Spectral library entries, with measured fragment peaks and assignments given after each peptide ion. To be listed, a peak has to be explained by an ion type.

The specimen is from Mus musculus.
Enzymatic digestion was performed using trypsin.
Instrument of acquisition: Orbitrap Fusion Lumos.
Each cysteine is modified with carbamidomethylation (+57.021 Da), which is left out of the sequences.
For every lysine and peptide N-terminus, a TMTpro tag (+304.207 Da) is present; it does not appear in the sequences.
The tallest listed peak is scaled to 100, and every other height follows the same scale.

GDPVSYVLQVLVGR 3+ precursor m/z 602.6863
136.075 [56] immonium Y
158.092 [3] y1-NH3
175.119 [9] y1
185.164 [5] VL-CO internal
200.139 [2] QV-CO internal
213.159 [6] VL internal
215.113 [5] y2-NH3
223.107 [8] SY-CO internal
228.134 [3] QV internal
232.140 [13] y2
235.144 [4] YV-CO internal
242.149 [9] LQ internal
251.102 [7] SY internal
263.139 [2] YV internal
266.150 [6] PVS-H2O internal
284.160 [2] PVS internal
312.226 [1] VLV internal
314.182 [4] y3-NH3
331.208 [16] y3
341.218 [13] VLQ internal
350.171 [4] VSY internal
362.235 [5] b1
427.266 [2] y4-NH3
440.286 [3] VLQV internal
444.292 [27] y4
454.302 [3] LQVL internal
477.262 [83] b2
543.361 [34] y5
574.315 [43] b3
645.388 [8] a4
654.393 [10] y6-NH3
671.419 [45] y6
673.383 [28] b4
732.420 [3] a5
742.404 [100] b5-H2O
760.415 [41] b5
767.477 [2] y7-NH3
784.503 [70] y7
866.544 [2] y8-NH3
883.571 [22] y8
895.483 [8] a6
905.467 [25] b6-H2O
923.477 [26] b6
994.551 [2] a7
1022.546 [14] b7
1046.633 [11] y9
1116.643 [2] y10-NH3
1133.664 [26] y10
Confidence: 99%

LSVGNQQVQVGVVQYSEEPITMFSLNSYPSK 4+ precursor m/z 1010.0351
120.080 [8] immonium F
136.075 [9] immonium Y
183.148 [8] PI-CO internal
200.139 [5] QV-CO internal
211.143 [6] PI internal
228.133 [13] QV internal
243.108 [5] NQ internal
257.123 [5] QQ internal
285.156 [4] QVG internal
294.181 [8] PIT-H2O internal
305.214 [12] intact tag
312.191 [7] PIT internal
318.206 [5] y3++
327.202 [4] VQV internal
346.124 [5] SEE internal
418.298 [26] b1
451.319 [24] y1
505.330 [16] b2
538.351 [14] y2
586.388 [6] b3-H2O
604.398 [31] b3
635.403 [100] y3
661.420 [16] b4
775.461 [21] b5
798.467 [10] y4
885.496 [8] y5
903.520 [55] b6
999.539 [4] y6
1031.577 [26] b7
1130.646 [34] b8
1258.706 [10] b9
1357.774 [6] b10
Confidence: 99%

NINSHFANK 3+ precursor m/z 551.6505
110.071 [100] immonium H
120.080 [11] immonium F
197.103 [11] SH-CO internal
225.098 [7] SH internal
228.134 [3] IN internal
257.139 [6] HF-CO internal
285.134 [6] HF internal
305.214 [27] intact tag
339.141 [2] NSH internal
372.166 [3] SHF internal
391.262 [4] a1
419.257 [48] b1
435.740 [12] b5++
451.319 [38] y1
495.277 [5] y6-H2O++
504.346 [11] a2
509.275 [4] b6++
532.340 [34] b2
548.335 [4] y2-NH3
565.362 [28] y2
618.388 [8] a3
619.372 [2] y3-NH3
629.353 [3] b3-NH3
636.399 [47] y3
646.383 [56] b3
705.420 [23] a4
715.404 [28] b4-H2O
733.415 [85] b4
783.467 [28] y4
842.479 [29] a5
852.462 [10] b5-H2O
870.472 [10] b5
1017.540 [2] b6
Confidence: 99%

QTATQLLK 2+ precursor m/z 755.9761
305.214 [57] intact tag
405.278 [14] a1
414.232 [11] ATQL internal
433.271 [39] b1
451.319 [100] y1
534.318 [25] b2
564.402 [47] y2
577.363 [11] a3
605.356 [24] b3
677.487 [25] y3
706.403 [14] b4
806.469 [12] a5
816.453 [12] b5-H2O
834.462 [40] b5
906.591 [9] y5
947.547 [15] b6
Confidence: 99%

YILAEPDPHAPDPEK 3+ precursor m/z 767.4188
110.071 [24] immonium H
136.075 [6] immonium Y
181.108 [5] HA-CO internal
185.092 [4] PD-CO internal
199.107 [3] EP-CO internal
207.123 [25] PH-CO internal
209.103 [7] HA internal
213.086 [15] PD internal
227.102 [3] EP internal
235.118 [82] PH internal
305.213 [19] intact tag
306.155 [14] PHA internal
339.211 [8] y3++
342.129 [2] EPD internal
421.182 [3] DPHA internal
440.282 [12] a1
447.198 [4] PDPH internal
451.319 [37] y1
468.276 [47] b1
518.234 [10] PDPHA internal
553.365 [6] a2
580.359 [10] y2
581.360 [47] b2
597.823 [2] y8++
666.449 [4] a3
670.860 [4] b9++
677.413 [100] y3
694.444 [43] b3
737.485 [2] a4
765.481 [36] b4
792.439 [6] y4
866.528 [4] a5
889.492 [37] y5
894.522 [52] b5
960.529 [7] y6
1088.591 [2] b7-H2O
1106.601 [43] b7
Confidence: 99%